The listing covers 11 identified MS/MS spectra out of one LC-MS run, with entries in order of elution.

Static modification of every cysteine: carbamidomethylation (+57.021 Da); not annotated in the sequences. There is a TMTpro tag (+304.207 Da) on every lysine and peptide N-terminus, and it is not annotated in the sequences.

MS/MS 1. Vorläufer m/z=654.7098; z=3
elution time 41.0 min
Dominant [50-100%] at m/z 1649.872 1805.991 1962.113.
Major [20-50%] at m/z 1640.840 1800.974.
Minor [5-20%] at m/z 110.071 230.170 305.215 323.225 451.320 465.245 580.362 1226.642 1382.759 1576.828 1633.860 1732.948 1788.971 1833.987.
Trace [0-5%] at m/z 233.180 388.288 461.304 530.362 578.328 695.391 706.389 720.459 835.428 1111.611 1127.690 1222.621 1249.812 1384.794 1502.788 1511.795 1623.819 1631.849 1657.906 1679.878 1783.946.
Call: CIQEKDEK - 90%
Bonds covered: 7 of 7
Peak assignments: parent 1962.113, cleaved tag 305.215, y1 451.320, y2 580.362, b1 465.245, b6 1382.759, y3 695.391, b4 835.428, b3 706.389, b2 578.328, y6 1384.794, b7 1511.795, y4 1127.690

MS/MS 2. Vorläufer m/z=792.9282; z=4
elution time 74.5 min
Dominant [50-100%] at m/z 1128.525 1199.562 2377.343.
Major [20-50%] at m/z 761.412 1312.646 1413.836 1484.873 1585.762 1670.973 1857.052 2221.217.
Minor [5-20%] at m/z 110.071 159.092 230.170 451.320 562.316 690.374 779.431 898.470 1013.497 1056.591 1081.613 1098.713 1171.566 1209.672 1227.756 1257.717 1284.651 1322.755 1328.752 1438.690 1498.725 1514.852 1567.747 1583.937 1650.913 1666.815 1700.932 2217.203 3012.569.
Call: QEQAHDDAIWSVAWETNKK - 99%
Bonds covered: 15 of 18
Peak assignments: b8 1199.562, b7 1128.525, b11 1585.762, b9 1312.646, y10 1857.052, y7 1484.873, y6 1413.836, y9 1670.973, b4 761.412, imm(H) 110.071, b11-H2O 1567.747, a9 1284.651, y5 1227.756, b6 1013.497, y4 1098.713, y1 451.320, y8 1583.937, a8 1171.566, b3 690.374, b5 898.470, b10 1498.725, b12-H2O 1666.815, imm(W) 159.092, b2 562.316

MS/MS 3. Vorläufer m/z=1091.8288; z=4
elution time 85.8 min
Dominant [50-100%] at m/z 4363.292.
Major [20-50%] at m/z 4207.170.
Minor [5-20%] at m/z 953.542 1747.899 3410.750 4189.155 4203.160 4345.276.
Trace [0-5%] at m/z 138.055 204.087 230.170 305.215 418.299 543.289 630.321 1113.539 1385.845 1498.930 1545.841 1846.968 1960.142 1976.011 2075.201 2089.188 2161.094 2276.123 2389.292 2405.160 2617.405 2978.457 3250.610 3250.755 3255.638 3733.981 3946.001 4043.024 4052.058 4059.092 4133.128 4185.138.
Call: ISENYSDKSDVENADESSSSILKPLISPAAER - 90%
Bonds covered: 14 of 31
Peak assignments: y9 953.542, b10 1747.899, y10 1385.845, y11 1498.930, y6 630.321, b7 1113.539, y22 2617.405, b12 1976.011, y17 2089.188, b1 418.299, b11 1846.968, b14 2161.094, y16 1960.142, b16 2405.160, y20 2389.292, b15 2276.123, cleaved tag 305.215, y5 543.289, b8 1545.841

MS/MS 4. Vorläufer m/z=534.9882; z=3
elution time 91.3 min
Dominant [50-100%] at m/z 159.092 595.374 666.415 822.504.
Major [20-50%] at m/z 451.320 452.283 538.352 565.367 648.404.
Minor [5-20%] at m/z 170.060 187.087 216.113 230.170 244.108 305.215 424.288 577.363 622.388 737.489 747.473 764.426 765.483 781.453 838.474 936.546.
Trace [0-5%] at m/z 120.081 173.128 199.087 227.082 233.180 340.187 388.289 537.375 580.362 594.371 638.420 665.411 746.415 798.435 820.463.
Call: FITVGWGSK - 99%
Bonds covered: 8 of 8
Peak assignments: imm(W) 159.092, y3 595.374, b3 666.415, b5 822.504, b3-H2O 648.404, b2 565.367, b1 452.283, y2 538.352, y1 451.320, b4 765.483, y3-H2O 577.363, GW-CO internal 216.113, y5 838.474, GW internal 244.108, b4-H2O 747.473, cleaved tag 305.215, y4 781.453, a1 424.288, a4 737.489, y4-NH3 764.426, a2 537.375, a3 638.420, imm(F) 120.081, y5-H2O 820.463

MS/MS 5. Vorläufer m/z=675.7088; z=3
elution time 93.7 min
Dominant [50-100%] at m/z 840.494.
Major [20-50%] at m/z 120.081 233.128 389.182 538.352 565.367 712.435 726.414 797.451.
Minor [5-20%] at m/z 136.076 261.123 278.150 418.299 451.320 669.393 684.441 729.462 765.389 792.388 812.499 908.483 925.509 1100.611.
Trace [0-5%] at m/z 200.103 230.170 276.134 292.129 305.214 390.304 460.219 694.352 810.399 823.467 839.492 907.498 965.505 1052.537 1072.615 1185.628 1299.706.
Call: LFFQPYQAGMSK - 99%
Bonds covered: 10 of 11
Peak assignments: b4 840.494, b2 565.367, b3 712.435, y2 538.352, y4 726.414, imm(F) 120.081, y5 797.451, PY-CO internal 233.128, QPY internal 389.182, b1 418.299, y1 451.320, a4 812.499, imm(Y) 136.076, y3 669.393, PY internal 261.123, b6 1100.611, a3 684.441, y6-NH3 908.483, y6 925.509, cleaved tag 305.214, FQ internal 276.134, YQ internal 292.129, y6-H2O 907.498, a1 390.304, b8 1299.706, y8 1185.628, b4-NH3 823.467, QA internal 200.103, PYQA internal 460.219, a6 1072.615

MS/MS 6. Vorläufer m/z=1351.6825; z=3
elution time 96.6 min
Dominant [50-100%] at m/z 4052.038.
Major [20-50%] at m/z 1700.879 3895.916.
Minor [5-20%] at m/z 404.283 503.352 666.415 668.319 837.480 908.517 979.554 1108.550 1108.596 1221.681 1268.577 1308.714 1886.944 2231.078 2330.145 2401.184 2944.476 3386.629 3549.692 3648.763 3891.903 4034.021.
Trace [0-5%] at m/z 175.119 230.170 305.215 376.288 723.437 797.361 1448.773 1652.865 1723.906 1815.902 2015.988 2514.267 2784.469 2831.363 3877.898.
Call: VVYGGGAAEISCALAVSQEADKCPTLEQYAMR - 99%
Bonds covered: 23 of 31
Peak assignments: y11 1700.879, b10 1221.681, b1 404.283, b2 503.352, y16 2231.078, y9 1108.550, b8 979.554, b7 908.517, y10 1268.577, b3 666.415, y13 1886.944, b9 1108.596, b11 1308.714, y18 2401.184, y5 668.319, y17 2330.145, b6 837.480, y12 1815.902, y6 797.361, a1 376.288, y1 175.119, y14 2015.988, b14 1652.865, b15 1723.906, cleaved tag 305.215, b4 723.437, y19 2514.267

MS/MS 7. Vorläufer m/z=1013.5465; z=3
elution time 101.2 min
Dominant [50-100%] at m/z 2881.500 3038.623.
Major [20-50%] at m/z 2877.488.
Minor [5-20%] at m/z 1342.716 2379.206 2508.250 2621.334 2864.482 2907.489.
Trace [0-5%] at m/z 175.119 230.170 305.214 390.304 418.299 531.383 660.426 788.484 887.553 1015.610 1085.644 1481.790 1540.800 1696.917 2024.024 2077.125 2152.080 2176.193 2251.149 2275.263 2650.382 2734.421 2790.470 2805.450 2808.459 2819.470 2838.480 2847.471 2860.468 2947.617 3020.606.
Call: LLEQVQACFFRPPSVVVSCAGITR - 99%
Bonds covered: 12 of 23
Peak assignments: parent 3038.623, y13 1342.716, y23 2621.334, y21 2379.206, y22 2508.250, b11 1696.917, b1 418.299, b4 788.484, y19 2152.080, y1 175.119, y20 2251.149, b5 887.553, b21 2650.382, b3 660.426, b16 2176.193, b2 531.383, y18 2024.024, b6 1015.610, cleaved tag 305.214, b17 2275.263, a1 390.304, b23-NH3 2847.471, b15 2077.125, y14-NH3 1481.790

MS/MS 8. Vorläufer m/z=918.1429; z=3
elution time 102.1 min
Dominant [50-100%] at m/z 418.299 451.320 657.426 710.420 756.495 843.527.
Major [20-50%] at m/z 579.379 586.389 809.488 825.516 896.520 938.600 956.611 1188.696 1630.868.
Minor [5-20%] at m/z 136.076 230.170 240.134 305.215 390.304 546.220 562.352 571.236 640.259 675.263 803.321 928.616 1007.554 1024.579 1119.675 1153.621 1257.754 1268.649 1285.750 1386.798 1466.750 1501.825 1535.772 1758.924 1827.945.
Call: LPAAVSLYS(ph)PTDEQSVMQK - 98%
Bonds covered: 16 of 18
Peak assignments: y3 710.420, b1 418.299, b5 756.495, b4 657.426, y1 451.320, b6 843.527, y5 896.520, y2 579.379, b6-H2O 825.516, b7 956.611, y4 809.488, b7-H2O 938.600, b3 586.389, b9-H3PO4 1188.696, b13-H3PO4 1630.868, b12-H3PO4 1501.825, y2-NH3 562.352, y6 1024.579, b8 1119.675, a1 390.304, cleaved tag 305.215, b10-H3PO4 1285.750, y10 1466.750, b11-H3PO4 1386.798, y11-H3PO4 1535.772, imm(Y) 136.076, y7 1153.621, y6-NH3 1007.554, y8 1268.649, b14-H3PO4 1758.924, a7 928.616, PTDEQ internal 571.236, PAA internal 240.134

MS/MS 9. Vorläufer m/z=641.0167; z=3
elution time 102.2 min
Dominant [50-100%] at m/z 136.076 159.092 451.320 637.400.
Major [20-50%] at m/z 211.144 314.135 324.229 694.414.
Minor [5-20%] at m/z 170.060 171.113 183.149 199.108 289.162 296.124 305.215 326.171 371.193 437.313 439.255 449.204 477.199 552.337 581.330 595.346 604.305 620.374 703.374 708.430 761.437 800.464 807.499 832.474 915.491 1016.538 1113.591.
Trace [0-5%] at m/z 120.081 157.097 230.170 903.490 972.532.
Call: VLEDAWTVVSLDNR - 90%
Bonds covered: 6 of 13
Peak assignments: imm(W) 159.092, b5 832.474, b4 761.437, y6 703.374, y5 604.305, cleaved tag 305.215, y2 289.162, y8 903.490

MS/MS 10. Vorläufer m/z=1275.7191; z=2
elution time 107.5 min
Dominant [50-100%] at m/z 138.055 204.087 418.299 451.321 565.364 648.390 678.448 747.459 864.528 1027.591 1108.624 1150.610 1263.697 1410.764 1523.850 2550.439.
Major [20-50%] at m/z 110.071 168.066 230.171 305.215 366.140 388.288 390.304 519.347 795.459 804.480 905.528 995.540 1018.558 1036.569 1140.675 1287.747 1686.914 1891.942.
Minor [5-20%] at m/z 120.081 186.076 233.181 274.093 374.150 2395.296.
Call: ITEVGTMNLFLYWINK - 99%
Bonds covered: 15 of 15
Peak assignments: b9 1263.697, parent 2550.439, y2 565.364, b1 418.299, b8 1150.610, b3 648.390, y1 451.321, y4 864.528, b4 747.459, b10 1410.764, y3 678.448, y5 1027.591, b11 1523.850, cleaved tag 305.215, b6 905.528, b12 1686.914, b5 804.480, a1 390.304, y6 1140.675, b7 1036.569, b7-H2O 1018.558, y7 1287.747, b2 519.347, imm(F) 120.081

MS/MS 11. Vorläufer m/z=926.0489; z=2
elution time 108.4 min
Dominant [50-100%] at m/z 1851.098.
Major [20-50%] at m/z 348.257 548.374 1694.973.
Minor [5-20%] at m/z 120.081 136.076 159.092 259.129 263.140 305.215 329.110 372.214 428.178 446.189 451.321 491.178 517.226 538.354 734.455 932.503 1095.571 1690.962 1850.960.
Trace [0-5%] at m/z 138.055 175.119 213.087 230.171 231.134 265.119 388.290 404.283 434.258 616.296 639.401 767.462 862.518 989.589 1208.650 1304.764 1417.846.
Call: ELSILELLNTVFR - 90%
Bonds covered: 4 of 12
Peak assignments: parent 1851.098, imm(F) 120.081, cleaved tag 305.215, y12 1417.846, y11 1304.764, b1 434.258, y1 175.119, b6 989.589, y7 862.518

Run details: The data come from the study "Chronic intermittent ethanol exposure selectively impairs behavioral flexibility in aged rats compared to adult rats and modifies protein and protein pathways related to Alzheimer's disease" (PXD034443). Taxonomy: Rattus norvegicus. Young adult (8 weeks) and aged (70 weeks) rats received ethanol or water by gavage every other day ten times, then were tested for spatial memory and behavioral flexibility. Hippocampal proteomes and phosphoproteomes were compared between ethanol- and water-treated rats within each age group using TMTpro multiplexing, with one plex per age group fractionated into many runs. The sample: material: hippocampus; time: young adult (8 weeks old at start); tmt mix: ethanol gavage and water gavage rats; fraction: 2. Protein cleavage by trypsin. The experiment used Q Exactive HF as its mass spectrometer.